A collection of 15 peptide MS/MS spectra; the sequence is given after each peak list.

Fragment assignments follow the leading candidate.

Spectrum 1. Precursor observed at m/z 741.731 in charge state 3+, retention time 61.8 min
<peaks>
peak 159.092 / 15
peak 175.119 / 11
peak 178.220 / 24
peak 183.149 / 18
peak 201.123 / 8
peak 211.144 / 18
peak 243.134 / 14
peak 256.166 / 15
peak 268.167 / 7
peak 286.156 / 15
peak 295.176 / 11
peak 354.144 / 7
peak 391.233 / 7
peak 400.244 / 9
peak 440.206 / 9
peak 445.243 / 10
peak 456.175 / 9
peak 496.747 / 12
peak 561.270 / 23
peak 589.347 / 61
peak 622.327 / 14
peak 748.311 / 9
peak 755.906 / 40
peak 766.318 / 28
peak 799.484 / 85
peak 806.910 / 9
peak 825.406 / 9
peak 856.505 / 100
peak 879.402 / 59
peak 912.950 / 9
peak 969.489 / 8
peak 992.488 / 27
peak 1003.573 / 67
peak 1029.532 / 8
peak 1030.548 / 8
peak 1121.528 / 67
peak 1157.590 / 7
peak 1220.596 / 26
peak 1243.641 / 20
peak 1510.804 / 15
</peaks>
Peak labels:
m/z 856.505: y8
m/z 799.484: y7
m/z 1003.573: y9
m/z 1121.528: b10
m/z 589.347: y5
m/z 879.402: b8
m/z 766.318: b7
m/z 992.488: b9
m/z 1220.596: b11
m/z 561.270: b10++
m/z 183.149: internal PL-CO
m/z 211.144: internal PL
m/z 243.134: internal LE
m/z 496.747: b9++
m/z 175.119: y1
m/z 295.176: y5++
m/z 400.244: y7++
m/z 440.206: b8++
m/z 748.311: b7-H2O
m/z 268.167: internal GPL
Plausible peptides:
- SGGHYTYILEVFGPLPAFVR 0.90
Modified residues: none

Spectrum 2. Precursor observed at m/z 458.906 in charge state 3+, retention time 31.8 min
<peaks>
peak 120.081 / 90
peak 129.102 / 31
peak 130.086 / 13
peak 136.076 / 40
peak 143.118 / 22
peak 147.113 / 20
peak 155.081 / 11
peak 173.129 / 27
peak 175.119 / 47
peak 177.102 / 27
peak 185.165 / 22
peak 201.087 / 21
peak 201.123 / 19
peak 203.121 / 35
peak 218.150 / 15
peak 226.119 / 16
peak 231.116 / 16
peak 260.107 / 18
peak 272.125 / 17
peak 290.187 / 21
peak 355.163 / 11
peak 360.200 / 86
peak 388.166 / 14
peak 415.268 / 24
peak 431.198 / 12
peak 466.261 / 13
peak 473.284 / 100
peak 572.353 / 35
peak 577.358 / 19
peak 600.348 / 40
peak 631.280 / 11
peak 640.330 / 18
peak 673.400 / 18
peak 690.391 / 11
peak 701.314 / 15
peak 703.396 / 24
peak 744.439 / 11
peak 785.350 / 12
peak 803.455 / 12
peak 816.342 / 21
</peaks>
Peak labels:
m/z 473.284: y4
m/z 360.200: y3
m/z 175.119: y1
m/z 203.121: a2
m/z 572.353: y5
m/z 673.400: y6
m/z 272.125: internal AEA
m/z 231.116: b2
m/z 785.350: b8-H2O
m/z 431.198: b4
m/z 631.280: b6
m/z 744.439: y7
Plausible peptides:
- MVAEAEATVLGQR 0.99
Modified residues: none

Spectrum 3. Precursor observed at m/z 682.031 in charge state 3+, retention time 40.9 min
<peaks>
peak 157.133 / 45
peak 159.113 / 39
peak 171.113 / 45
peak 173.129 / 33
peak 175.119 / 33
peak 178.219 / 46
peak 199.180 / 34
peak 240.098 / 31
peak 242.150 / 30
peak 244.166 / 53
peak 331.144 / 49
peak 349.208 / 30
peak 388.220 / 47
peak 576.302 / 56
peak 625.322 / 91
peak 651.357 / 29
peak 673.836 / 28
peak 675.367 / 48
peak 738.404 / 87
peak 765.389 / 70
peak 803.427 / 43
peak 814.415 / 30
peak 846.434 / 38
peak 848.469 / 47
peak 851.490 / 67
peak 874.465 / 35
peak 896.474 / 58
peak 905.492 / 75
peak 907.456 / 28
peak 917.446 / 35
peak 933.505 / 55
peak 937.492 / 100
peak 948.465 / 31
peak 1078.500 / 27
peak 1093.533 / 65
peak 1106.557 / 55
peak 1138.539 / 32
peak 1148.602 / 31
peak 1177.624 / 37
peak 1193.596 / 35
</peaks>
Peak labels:
m/z 937.492: y16++
m/z 625.322: y5
m/z 738.404: y6
m/z 905.492: y16-CH4SO++
m/z 851.490: y7
m/z 171.113: b2
m/z 1193.596: b11
m/z 349.208: y3
Plausible peptides:
- AVFLRPSSSTM(+15.99)ILFETTK 0.90
Modified residues: oxidation on M11

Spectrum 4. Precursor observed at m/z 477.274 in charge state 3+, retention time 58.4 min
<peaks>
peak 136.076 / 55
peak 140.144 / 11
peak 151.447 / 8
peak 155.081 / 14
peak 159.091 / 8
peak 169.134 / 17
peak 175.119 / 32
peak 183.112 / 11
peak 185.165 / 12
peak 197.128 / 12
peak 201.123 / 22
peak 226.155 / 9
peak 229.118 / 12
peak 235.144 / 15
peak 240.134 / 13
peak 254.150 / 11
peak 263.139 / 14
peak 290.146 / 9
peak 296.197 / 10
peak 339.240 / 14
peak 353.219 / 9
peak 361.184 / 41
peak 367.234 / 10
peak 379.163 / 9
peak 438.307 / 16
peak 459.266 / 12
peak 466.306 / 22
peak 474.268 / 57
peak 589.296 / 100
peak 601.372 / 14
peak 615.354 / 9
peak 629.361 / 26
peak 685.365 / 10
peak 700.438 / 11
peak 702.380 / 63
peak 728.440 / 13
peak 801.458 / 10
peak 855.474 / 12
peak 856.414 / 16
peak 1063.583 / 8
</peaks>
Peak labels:
m/z 589.296: y5
m/z 702.380: y6
m/z 474.268: y4
m/z 136.076: immonium Y
m/z 361.184: y3
m/z 175.119: y1
m/z 629.361: b6
m/z 466.306: b5
m/z 201.123: internal LD-CO
m/z 169.134: internal PV-CO
m/z 438.307: a5
m/z 235.144: internal VY-CO
m/z 263.139: internal VY
m/z 601.372: a6
m/z 339.240: a4
m/z 155.081: internal GP
m/z 728.440: b7
m/z 229.118: internal LD
m/z 197.128: internal PV
m/z 700.438: a7
m/z 254.150: internal GPV
m/z 367.234: b4
m/z 801.458: y7
m/z 296.197: internal PVV
m/z 353.219: internal GPVV
m/z 290.146: y2
m/z 1063.583: y9
Plausible peptides:
- LGPVVYVLDLADR 0.99
Modified residues: none

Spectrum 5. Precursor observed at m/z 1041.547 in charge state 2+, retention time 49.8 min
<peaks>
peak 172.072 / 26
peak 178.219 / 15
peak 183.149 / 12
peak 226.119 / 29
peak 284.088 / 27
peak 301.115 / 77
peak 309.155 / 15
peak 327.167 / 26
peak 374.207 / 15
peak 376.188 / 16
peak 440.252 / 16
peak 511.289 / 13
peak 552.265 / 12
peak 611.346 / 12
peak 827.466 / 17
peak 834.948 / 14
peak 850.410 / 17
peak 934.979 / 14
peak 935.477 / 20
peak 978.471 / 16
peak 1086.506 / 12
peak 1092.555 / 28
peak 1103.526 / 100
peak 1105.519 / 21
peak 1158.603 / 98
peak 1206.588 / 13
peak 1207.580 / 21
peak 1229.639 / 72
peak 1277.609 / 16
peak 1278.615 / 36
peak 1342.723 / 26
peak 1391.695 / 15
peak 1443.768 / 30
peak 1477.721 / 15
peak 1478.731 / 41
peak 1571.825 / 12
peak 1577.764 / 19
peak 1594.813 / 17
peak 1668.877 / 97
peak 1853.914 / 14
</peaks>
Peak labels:
m/z 1158.603: y10
m/z 1668.877: y15
m/z 301.115: b3
m/z 1229.639: y11
m/z 1443.768: y13
m/z 226.119: internal PQ
m/z 284.088: b3-NH3
m/z 1342.723: y12
m/z 327.167: internal PQT
m/z 172.072: b2
m/z 440.252: internal IPQT
m/z 309.155: internal PQT-H2O
m/z 834.948: y15++
m/z 511.289: internal PQTIA
m/z 611.346: y5
m/z 1571.825: y14
Plausible peptides:
- GNEIPQTIAPSTYVSTYLK 0.99
Modified residues: none

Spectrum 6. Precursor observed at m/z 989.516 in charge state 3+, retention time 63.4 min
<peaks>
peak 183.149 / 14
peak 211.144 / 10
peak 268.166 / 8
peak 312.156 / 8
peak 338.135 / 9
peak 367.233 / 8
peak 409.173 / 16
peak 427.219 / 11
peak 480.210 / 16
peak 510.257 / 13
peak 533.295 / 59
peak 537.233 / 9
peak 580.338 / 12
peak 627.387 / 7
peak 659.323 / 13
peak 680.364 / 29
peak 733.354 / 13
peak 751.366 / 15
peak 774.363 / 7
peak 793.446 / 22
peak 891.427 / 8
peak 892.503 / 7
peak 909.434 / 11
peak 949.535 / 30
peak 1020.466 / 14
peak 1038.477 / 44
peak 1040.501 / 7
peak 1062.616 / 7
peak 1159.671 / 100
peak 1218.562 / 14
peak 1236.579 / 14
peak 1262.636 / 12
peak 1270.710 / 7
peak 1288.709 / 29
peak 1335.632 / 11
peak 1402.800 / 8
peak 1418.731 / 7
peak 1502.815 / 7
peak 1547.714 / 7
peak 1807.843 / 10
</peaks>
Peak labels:
m/z 1159.671: y11
m/z 533.295: y5
m/z 1038.477: b11
m/z 949.535: y9
m/z 1288.709: y12
m/z 680.364: y6
m/z 793.446: y7
m/z 409.173: b4-H2O
m/z 480.210: b5-H2O
m/z 751.366: b8
m/z 1236.579: b13
m/z 1020.466: b11-H2O
m/z 183.149: internal PL-CO
m/z 1218.562: b13-H2O
m/z 733.354: b8-H2O
m/z 580.338: y11++
m/z 909.434: b10
m/z 427.219: internal EPTV
m/z 1335.632: b14
m/z 211.144: internal PL
m/z 1807.843: b18
m/z 338.135: b3-H2O
m/z 537.233: b6-H2O
m/z 367.233: internal PLGV
m/z 268.166: internal PLG
m/z 891.427: b10-H2O
m/z 1547.714: b16-H2O
m/z 1270.710: y12-H2O
m/z 892.503: y8
m/z 1062.616: y10
m/z 627.387: internal PLGVLF
Plausible peptides:
- EPEAAGPVGTEPTVETLEPLGVLFPSTTK 0.90
Modified residues: none

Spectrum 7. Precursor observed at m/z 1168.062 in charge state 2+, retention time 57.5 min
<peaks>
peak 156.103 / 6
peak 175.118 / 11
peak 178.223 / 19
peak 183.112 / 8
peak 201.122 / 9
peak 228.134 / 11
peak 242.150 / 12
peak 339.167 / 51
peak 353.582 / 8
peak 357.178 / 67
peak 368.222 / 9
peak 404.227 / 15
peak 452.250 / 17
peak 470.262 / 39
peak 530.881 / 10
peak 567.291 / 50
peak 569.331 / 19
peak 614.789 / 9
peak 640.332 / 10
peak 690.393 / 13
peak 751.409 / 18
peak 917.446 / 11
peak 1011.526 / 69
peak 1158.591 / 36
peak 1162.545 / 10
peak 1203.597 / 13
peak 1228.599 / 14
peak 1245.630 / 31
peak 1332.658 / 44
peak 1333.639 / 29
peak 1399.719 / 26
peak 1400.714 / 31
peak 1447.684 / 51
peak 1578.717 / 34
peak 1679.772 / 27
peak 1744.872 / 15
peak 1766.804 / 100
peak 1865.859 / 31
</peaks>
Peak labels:
m/z 1766.804: y15
m/z 1011.526: y8
m/z 357.178: b3
m/z 1447.684: y12
m/z 339.167: b3-H2O
m/z 567.291: y4
m/z 1332.658: y11
m/z 470.262: b4
m/z 1158.591: y9
m/z 1578.717: y13
m/z 1245.630: y10
m/z 1865.859: y16
m/z 1679.772: y14
m/z 569.331: b5
m/z 751.409: y6
m/z 452.250: b4-H2O
m/z 404.227: y3
m/z 1228.599: y10-NH3
m/z 242.150: internal QI
m/z 175.118: y1
m/z 228.134: internal VQ
m/z 201.122: a2
Plausible peptides:
- EVQIVSTMDSSFPYAIYTQR 0.90
Modified residues: none

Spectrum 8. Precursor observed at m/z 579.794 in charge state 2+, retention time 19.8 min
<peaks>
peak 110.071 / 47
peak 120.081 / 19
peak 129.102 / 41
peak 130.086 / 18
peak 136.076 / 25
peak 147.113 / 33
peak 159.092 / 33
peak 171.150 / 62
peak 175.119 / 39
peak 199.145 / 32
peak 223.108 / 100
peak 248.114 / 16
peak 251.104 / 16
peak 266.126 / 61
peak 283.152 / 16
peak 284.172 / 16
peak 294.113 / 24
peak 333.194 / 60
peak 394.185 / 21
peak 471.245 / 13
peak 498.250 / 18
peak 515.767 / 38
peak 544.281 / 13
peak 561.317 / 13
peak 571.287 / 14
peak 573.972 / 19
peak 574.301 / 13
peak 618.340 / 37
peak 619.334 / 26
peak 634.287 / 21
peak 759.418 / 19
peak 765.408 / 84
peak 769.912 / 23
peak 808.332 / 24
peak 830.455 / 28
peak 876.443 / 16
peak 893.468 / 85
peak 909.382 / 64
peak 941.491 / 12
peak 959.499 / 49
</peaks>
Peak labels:
m/z 893.468: y7
m/z 765.408: y6
m/z 266.126: b3
m/z 110.071: immonium H
m/z 175.119: y1
m/z 515.767: y8++
m/z 618.340: y5
m/z 159.092: immonium W
m/z 394.185: b4
m/z 120.081: immonium F
m/z 876.443: y7-NH3
m/z 248.114: b3-H2O
m/z 571.287: precursor-NH3++
m/z 544.281: y9++
m/z 561.317: y4
Plausible peptides:
- AGHQFGVTWR 0.99
Modified residues: none

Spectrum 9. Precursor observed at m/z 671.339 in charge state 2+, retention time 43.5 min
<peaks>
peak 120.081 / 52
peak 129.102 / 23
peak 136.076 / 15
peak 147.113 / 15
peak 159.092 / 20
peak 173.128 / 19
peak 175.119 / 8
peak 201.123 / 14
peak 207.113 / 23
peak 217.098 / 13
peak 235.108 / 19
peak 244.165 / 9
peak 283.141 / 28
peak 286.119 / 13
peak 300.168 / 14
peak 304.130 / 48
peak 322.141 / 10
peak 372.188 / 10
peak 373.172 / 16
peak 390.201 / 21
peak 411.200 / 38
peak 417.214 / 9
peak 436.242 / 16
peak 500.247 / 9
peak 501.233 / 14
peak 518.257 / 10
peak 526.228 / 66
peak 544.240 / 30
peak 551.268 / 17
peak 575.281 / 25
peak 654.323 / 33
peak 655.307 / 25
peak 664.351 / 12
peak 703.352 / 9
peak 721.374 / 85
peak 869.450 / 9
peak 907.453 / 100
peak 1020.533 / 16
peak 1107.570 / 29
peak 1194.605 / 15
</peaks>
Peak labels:
m/z 907.453: y8
m/z 721.374: y7
m/z 120.081: immonium F
m/z 304.130: b3-H2O
m/z 1107.570: y10
m/z 129.102: y1-H2O
m/z 207.113: a2
m/z 159.092: immonium W
m/z 173.128: internal SL-CO
m/z 235.108: b2
m/z 551.268: y5
m/z 436.242: y4
m/z 1020.533: y9
m/z 1194.605: y11
m/z 147.113: y1
m/z 201.123: internal SL
m/z 217.098: b2-H2O
m/z 664.351: y6
m/z 322.141: b3
m/z 417.214: b4-H2O
Plausible peptides:
- FSSLWGLDTTSK 0.99
Modified residues: none

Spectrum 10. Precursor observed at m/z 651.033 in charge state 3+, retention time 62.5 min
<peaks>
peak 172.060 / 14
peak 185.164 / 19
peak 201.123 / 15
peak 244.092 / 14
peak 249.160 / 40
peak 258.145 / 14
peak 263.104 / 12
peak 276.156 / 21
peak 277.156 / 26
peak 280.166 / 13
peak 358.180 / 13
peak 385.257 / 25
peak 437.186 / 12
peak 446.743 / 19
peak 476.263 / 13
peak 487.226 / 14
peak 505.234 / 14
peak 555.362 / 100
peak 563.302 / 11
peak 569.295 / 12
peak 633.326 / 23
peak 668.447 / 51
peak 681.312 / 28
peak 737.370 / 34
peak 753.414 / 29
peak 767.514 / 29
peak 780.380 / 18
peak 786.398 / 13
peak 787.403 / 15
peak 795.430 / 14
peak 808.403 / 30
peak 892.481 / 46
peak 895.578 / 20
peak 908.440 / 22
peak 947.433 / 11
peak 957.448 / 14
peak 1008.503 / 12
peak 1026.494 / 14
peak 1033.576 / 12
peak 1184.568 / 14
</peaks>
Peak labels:
m/z 555.362: y5
m/z 668.447: y6
m/z 249.160: a2
m/z 767.514: y7
m/z 681.312: internal PDPELE
m/z 277.156: b2
m/z 385.257: y3
m/z 895.578: y8
m/z 957.448: b8
Plausible peptides:
- IYPDPELEVQVLGLPIR 0.90
Modified residues: none

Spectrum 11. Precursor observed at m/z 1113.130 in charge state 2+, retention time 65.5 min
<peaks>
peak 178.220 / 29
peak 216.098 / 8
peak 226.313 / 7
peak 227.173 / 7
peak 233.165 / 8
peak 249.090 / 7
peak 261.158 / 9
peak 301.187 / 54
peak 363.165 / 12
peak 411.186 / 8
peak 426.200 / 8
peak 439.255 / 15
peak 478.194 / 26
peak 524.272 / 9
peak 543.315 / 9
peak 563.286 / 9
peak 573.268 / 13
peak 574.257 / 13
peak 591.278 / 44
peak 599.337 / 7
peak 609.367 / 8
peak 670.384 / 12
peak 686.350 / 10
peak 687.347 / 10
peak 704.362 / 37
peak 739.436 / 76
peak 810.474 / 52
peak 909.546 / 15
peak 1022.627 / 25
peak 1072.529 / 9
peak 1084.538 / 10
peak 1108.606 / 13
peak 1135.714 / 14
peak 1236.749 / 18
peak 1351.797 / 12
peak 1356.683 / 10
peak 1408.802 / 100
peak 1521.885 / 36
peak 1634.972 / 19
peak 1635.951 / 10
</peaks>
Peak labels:
m/z 1408.802: y14
m/z 739.436: y7
m/z 301.187: y3
m/z 810.474: y8
m/z 591.278: b5
m/z 704.362: b6
m/z 1521.885: y15
m/z 478.194: internal DSQF
m/z 1022.627: y10
m/z 1634.972: y16
m/z 1236.749: y12
m/z 909.546: y9
m/z 439.255: internal PVLE
m/z 1135.714: y11
m/z 573.268: b5-H2O
m/z 574.257: b5-NH3
m/z 363.165: internal SQF
m/z 1351.797: y13
m/z 686.350: b6-H2O
m/z 563.286: a5
m/z 261.158: internal FL
m/z 1072.529: b10-H2O
m/z 543.315: y5
m/z 216.098: internal SQ
m/z 426.200: b4-H2O
m/z 233.165: internal FL-CO
Plausible peptides:
- IDSQFLIGDTLLVAPVLEPGK 0.99
Modified residues: none

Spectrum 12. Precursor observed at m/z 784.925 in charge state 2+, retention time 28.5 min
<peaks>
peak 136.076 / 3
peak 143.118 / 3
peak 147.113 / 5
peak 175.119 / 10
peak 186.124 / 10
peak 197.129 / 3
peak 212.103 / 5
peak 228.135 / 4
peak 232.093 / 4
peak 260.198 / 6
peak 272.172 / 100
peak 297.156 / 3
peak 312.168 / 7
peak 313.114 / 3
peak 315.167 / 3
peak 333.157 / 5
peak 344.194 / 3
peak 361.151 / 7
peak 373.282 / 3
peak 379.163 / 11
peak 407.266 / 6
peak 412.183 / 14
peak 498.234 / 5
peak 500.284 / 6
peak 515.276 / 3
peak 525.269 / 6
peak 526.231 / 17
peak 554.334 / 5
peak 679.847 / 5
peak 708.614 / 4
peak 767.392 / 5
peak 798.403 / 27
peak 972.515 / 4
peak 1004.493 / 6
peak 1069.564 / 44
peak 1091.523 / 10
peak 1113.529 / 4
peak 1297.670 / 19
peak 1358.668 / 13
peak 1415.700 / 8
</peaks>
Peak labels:
m/z 272.172: y2
m/z 1069.564: y9
m/z 1297.670: b13
m/z 186.124: internal GK
m/z 175.119: y1
m/z 500.284: b6
m/z 228.135: b3
m/z 972.515: y8
m/z 297.156: b4-H2O
m/z 315.167: b4
m/z 143.118: a2
Plausible peptides:
- VAGSGKPPIFEVDPR 0.90
Modified residues: none

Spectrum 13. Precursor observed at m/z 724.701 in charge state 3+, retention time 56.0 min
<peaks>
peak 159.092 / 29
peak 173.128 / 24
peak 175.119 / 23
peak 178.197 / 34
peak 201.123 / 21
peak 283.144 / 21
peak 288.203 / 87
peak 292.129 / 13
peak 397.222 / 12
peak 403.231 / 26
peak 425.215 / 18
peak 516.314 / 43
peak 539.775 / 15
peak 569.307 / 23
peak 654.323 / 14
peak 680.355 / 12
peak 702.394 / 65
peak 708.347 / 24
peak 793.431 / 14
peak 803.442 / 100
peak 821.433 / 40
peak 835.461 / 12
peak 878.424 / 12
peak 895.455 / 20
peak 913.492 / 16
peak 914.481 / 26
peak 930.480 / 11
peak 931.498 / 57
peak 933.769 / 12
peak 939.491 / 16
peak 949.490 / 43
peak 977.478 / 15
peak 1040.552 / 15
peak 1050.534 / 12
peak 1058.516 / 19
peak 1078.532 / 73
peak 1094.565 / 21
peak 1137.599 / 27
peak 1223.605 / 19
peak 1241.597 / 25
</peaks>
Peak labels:
m/z 803.442: y6
m/z 288.203: y2
m/z 1078.532: b9
m/z 702.394: y5
m/z 931.498: y7
m/z 949.490: b8
m/z 516.314: y4
m/z 821.433: b7
m/z 159.092: immonium W
m/z 914.481: y7-NH3
m/z 403.231: y3
m/z 1241.597: b10
m/z 708.347: b6
m/z 173.128: a2
m/z 175.119: y1
m/z 1094.565: y8
m/z 201.123: b2
m/z 1223.605: y9
m/z 425.215: b4
m/z 913.492: y7-H2O
m/z 977.478: y15-H2O++
m/z 539.775: b9++
m/z 654.323: internal PWLQE
m/z 793.431: a7
m/z 292.129: internal YQ
m/z 397.222: a4
m/z 1050.534: a9
m/z 680.355: a6
Plausible peptides:
- SLSHPWLQEYQTWLDLR 0.99
Modified residues: none

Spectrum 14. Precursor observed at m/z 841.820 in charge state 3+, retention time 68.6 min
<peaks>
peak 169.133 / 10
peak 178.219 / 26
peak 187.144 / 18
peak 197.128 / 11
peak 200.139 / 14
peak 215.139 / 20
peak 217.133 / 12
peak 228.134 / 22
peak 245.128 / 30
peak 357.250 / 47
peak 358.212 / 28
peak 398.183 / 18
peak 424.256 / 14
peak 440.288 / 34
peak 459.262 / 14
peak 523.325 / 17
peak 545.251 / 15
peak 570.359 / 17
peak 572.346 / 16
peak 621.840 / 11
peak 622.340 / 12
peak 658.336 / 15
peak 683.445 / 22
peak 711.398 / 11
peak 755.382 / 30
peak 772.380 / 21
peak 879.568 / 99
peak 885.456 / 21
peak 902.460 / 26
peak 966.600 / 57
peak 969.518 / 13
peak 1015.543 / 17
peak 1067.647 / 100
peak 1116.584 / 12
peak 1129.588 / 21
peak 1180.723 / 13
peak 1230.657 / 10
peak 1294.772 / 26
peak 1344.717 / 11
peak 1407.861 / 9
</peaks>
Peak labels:
m/z 1067.647: y10
m/z 879.568: y8
m/z 966.600: y9
m/z 357.250: y3
m/z 440.288: y8++
m/z 245.128: internal PF
m/z 358.212: internal PFL
m/z 1294.772: y12
m/z 228.134: internal IN
m/z 683.445: y6
m/z 772.380: internal PNWFIN
m/z 215.139: b2
m/z 187.144: a2
m/z 398.183: internal PNW
m/z 523.325: internal PVINV
m/z 570.359: y5
m/z 572.346: b5
m/z 545.251: internal PNWF
m/z 658.336: internal PNWFI
m/z 459.262: b4
m/z 424.256: internal PVIN
m/z 200.139: internal IN-CO
m/z 969.518: b8
m/z 1180.723: y11
m/z 217.133: internal PF-CO
m/z 1116.584: b9
m/z 197.128: b2-H2O
m/z 1407.861: y13
Plausible peptides:
- ITPFLPNWFINITSPVINVPLK 0.99
Modified residues: none

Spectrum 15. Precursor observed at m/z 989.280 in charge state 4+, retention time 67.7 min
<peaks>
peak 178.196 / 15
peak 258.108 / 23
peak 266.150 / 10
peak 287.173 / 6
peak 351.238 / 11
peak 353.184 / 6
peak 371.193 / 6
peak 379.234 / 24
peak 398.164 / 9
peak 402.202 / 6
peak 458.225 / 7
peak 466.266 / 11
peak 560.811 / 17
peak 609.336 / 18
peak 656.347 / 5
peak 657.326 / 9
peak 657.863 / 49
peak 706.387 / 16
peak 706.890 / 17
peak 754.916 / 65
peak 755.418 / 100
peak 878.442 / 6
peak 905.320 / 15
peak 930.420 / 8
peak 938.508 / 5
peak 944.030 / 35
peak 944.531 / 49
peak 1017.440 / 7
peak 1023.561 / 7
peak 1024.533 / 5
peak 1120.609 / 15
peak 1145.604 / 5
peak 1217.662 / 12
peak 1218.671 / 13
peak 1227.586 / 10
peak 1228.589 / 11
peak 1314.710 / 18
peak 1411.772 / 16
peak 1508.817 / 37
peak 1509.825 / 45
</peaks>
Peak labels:
m/z 755.418: y15++ isotope
m/z 754.916: y15++
m/z 944.531: y19++ isotope
m/z 657.863: y13++
m/z 1509.825: y15 isotope
m/z 1508.817: y15
m/z 944.030: y19++
m/z 379.234: internal PPAI
m/z 258.108: b3
m/z 1314.710: y13
m/z 609.336: y12++
m/z 560.811: y11++
m/z 706.890: y14++ isotope
m/z 706.387: y14++
m/z 1411.772: y14
m/z 1120.609: y11
m/z 1218.671: y12 isotope
m/z 1217.662: y12
m/z 1228.589: b13 isotope
m/z 266.150: internal PPA
m/z 1227.586: b13
m/z 657.326: b7
m/z 930.420: b10
m/z 458.225: b5
m/z 1023.561: y10
m/z 1017.440: b11
m/z 353.184: b4-H2O
m/z 371.193: b4
Plausible peptides:
- DAALSAQGSESPLLEDLGLLSPPAIPPPPPPPSQALSAPR 0.90
Modified residues: none

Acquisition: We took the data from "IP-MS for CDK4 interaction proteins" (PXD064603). The material is from Homo sapiens. The sample: strain: HEK-293T; material: cells; genotype: Flag empty vector; treatment: anti-Flag immunoprecipitation; time: 48 h after transfection; extract: Flag M2-agarose pull-down, SDS-PAGE. Proteins were proteolysed with trypsin. Note that the data were acquired on Orbitrap Fusion Lumos with HCD fragmentation.